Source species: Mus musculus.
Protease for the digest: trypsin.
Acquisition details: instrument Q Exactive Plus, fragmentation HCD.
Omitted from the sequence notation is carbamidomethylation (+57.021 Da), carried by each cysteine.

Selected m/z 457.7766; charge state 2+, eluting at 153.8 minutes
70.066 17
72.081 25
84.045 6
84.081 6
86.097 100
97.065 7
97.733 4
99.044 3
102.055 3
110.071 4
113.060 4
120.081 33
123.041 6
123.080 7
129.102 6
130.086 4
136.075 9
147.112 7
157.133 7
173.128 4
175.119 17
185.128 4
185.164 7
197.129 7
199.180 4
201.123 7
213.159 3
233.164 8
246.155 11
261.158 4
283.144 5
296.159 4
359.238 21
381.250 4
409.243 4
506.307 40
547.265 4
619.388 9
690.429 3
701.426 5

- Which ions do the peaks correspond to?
  175.119 y1; 246.155 y2; 359.238 y3; 506.307 y4; 619.388 y5; 690.429 y6; 296.159 b3; 409.243 b4; 84.045 a1; 197.129 a2; 381.250 a4; 157.133 internal LA-CO; 185.128 internal LA; 233.164 internal LF-CO; 261.158 internal LF; 86.097 L/I immonium; 120.081 F immonium

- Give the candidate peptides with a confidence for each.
  [-17.0265]-QLALFLAR (firm, 99%)

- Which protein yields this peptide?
  Phosphatidylserine lipase ABHD16A (Abhd16a, Q9Z1Q2), residues 526 to 533 (not unique: other genes encoding it, 1).

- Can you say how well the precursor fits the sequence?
  The m/z should be 457.7765 in theory, so the error is +0.1 ppm.